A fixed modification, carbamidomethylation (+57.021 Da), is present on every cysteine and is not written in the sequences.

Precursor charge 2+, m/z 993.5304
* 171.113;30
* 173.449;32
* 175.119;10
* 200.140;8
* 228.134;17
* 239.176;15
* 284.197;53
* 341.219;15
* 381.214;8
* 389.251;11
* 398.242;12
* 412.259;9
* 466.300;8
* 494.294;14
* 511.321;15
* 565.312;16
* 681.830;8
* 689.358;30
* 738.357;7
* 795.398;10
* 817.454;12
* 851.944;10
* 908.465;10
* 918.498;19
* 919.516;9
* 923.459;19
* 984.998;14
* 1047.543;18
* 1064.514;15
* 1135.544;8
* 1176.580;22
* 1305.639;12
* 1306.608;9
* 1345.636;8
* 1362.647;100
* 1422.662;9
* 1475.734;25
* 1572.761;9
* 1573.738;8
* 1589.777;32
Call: VALLNIGEEETKGNELTR
Estimated confidence: very high, 99%
Mods: none
Elemental formula: C84H144N24O31
Share of listed intensity explained: 75%
Bonds covered: 13 of 17
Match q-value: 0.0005
From protein: Phosphate acyltransferase (plsX, Q8RGX8)
Order not shown by the fragments: V1-A2, G13-E15, L16-T17
Ions assigned:
- 171.113: b2
- 175.119: y1
- 200.140: int. LN-CO
- 228.134: int. LN
- 284.197: b3
- 341.219: int. LLN
- 389.251: y3
- 398.242: int. LNIG
- 412.259: int. ALLN
- 494.294: b5-NH3
- 511.321: b5
- 681.830: y12++
- 689.358: y6
- 795.398: y14++
- 817.454: y7
- 851.944: y15++
- 908.465: y16++
- 918.498: y8
- 1047.543: y9
- 1176.580: y10
- 1305.639: y11
- 1345.636: y12-NH3
- 1362.647: y12
- 1475.734: y13
- 1572.761: y14-NH3
- 1589.777: y14

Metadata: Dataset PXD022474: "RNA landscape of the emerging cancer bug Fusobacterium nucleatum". The sample analysed here came from Fusobacterium nucleatum subsp. nucleatum ATCC 23726. enzyme=trypsin. Recorded with HCD fragmentation (instrument: Orbitrap Fusion).